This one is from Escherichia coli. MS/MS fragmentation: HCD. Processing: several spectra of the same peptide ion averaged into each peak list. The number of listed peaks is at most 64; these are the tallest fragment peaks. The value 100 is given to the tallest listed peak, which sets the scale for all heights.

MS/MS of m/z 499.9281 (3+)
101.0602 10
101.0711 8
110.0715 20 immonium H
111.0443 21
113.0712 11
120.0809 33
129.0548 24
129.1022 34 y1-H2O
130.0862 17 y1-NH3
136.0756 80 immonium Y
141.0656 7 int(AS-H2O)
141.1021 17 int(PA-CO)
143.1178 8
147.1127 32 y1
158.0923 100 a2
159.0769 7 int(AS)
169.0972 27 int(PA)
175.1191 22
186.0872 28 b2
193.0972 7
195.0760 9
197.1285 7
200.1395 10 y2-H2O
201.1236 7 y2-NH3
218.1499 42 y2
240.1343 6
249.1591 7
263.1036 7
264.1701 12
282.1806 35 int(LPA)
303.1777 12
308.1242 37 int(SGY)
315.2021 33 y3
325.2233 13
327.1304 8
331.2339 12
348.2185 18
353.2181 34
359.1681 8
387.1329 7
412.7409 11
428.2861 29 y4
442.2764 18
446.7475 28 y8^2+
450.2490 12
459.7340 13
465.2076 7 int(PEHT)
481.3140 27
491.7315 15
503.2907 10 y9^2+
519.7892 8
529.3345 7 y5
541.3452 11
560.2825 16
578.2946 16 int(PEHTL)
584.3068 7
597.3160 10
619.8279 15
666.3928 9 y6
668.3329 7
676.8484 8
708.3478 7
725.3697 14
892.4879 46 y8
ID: [+57.0215]-GASGYLPEHTLPAK [99%]
Formula: C67H104N18O21 | Monoisotopic mass: 1496.7623 Da | Cleavages seen: 9 of 13 | Source protein: Glycerophosphodiester phosphodiesterase, periplasmic (glpQ, P09394) | Order taken from the database: G1-A2, S3-Y5, P7-E8